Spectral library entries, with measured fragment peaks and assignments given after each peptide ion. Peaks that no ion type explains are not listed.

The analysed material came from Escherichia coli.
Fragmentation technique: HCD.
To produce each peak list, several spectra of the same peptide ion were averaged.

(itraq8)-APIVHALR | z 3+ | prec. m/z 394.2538
110.072:0.543[imm(H)] 157.135:0.045[internal AL-28] 158.094:0.049[y1-17] 175.120:0.281[y1] 181.110:0.056[internal HA-28]
183.151:0.115[internal PI-28] 185.130:0.026[internal AL] 209.105:0.179[internal HA] 211.145:0.046[internal PI] 237.136:0.081[internal VH]
248.655:0.177[y4(2+)] 288.205:0.059[y2] 305.211:0.118[whole tag] 308.174:0.067[internal VHA] 348.254:0.056[a1]
359.243:0.205[y3] 376.249:1.000[b1] 473.304:0.040[b2] 479.276:0.048[y4-17] 496.303:0.281[y4]
558.392:0.052[a3] 586.388:0.098[b3] 595.372:0.201[y5] 708.457:0.050[y6]
Match probability: 99%

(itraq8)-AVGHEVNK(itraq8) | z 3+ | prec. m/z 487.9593
102.056:0.057[imm(E)] 110.072:1.000[imm(H)] 129.103:0.019[internal VG-28] 157.098:0.060[internal VG] 167.094:0.073[internal GH-28]
195.089:0.041[internal GH] 267.111:0.020[internal HE] 305.212:0.110[whole tag] 335.204:0.187[b4(2+)] 348.255:0.030[a1]
376.250:0.202[b1] 399.726:0.150[b5(2+)] 447.324:0.032[a2] 449.260:0.022[b6(2+)] 451.319:0.123[y1]
475.320:0.084[b2] 532.341:0.300[b3] 565.364:0.092[y2] 664.433:0.055[y3] 669.400:0.049[b4]
793.478:0.025[y4]
Match probability: 99%

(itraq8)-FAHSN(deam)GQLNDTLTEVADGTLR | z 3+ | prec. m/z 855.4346
101.072:0.234[imm(Q)] 102.055:0.107[imm(E)] 110.072:0.587[imm(H)] 175.120:0.416[y1] 305.209:0.203[whole tag]
330.692:0.163[b3(2+)] 374.208:0.111[b4(2+)] 431.721:0.213[b5(2+)] 446.274:1.000[y4] 452.277:0.410[b1]
460.232:0.212[b6(2+)] 515.255:0.131[b7-18(2+)] 523.316:0.529[b2] 524.260:0.935[b7(2+)] 561.300:0.168[y5]
580.803:0.175[b8(2+)] 632.335:0.384[y6] 637.828:0.203[b9(2+)] 638.320:0.106[b9(2+) iso1] 660.375:0.288[b3]
695.338:0.379[b10(2+)] 731.406:0.385[y7] 736.857:0.270[b11-18(2+)] 747.406:0.129[b4] 860.450:0.347[y8]
862.436:0.266[b5] 961.500:0.835[y9] 1047.515:0.160[b7] 1074.586:0.318[y10] 1175.623:0.235[y11]
1290.651:0.178[y12] 1404.690:0.214[y13]
Match probability: 99%

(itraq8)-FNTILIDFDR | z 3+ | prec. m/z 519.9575
158.094:0.197[y1-17] 159.094:0.042[y1-17 iso1] 175.120:1.000[y1] 199.182:0.262[internal IL-28] 201.125:0.039[internal ID-28]
227.177:0.081[internal IL] 229.120:0.073[internal ID] 235.110:0.195[internal DF-28] 263.104:0.119[internal DF] 273.121:0.243[y2-17]
305.212:0.245[whole tag] 342.204:0.113[internal LID] 378.134:0.039[internal DFD] 424.287:0.134[a1] 437.219:0.573[y3]
452.281:0.627[b1] 538.330:0.065[a2] 552.245:0.397[y4] 566.325:0.624[b2] 639.376:0.112[a3]
649.365:0.328[b3-18] 665.332:0.456[y5] 667.376:0.480[b3] 778.417:0.651[y6] 891.496:0.038[y7]
Match probability: 99%

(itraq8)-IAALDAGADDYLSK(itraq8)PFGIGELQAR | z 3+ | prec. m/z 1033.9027
101.072:0.112[imm(Q)] 136.077:0.420[imm(Y)] 175.120:0.393[y1] 246.158:0.094[y2] 302.153:0.080[internal PFG]
305.212:0.446[whole tag] 390.302:0.189[a1] 418.297:0.839[b1] 487.302:0.184[y4] 489.335:0.383[b2]
560.372:0.344[b3] 673.368:0.186[y6] 673.463:0.131[b4] 788.484:0.212[b5] 843.479:0.169[y8]
859.517:0.100[b6] 860.503:0.091[y13(2+)] 998.046:0.080[b14-18(2+)] 999.547:0.095[y15(2+)] 1087.599:1.000[y10]
1217.643:0.195[b10] 1341.689:0.092[y23(2+)] 1606.911:0.104[y12]
Match probability: 99%

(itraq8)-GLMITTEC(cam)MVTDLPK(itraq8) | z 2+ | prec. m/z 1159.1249
104.054:0.070[imm(M)] 305.210:0.158[whole tag] 362.231:0.390[b1] 447.322:0.143[a2] 451.316:0.300[y1]
475.316:0.444[b2] 548.369:1.000[y2] 578.362:0.114[a3] 606.358:0.591[b3] 643.440:0.026[y3-18]
661.451:0.339[y3] 691.446:0.060[a4] 719.442:0.340[b4] 776.484:0.098[y4] 802.478:0.065[b5-18]
820.492:0.142[b5] 877.538:0.110[y5] 903.539:0.032[b6-18] 921.533:0.076[b6] 1032.575:0.031[b7-18]
1050.584:0.177[b7] 1210.628:0.120[b8] 1341.650:0.126[b9] 1440.712:0.125[b10] 1598.787:0.076[y11]
1656.809:0.221[b12] 1769.869:0.096[b13] 1770.848:0.071[b13 iso1]
Match probability: 99%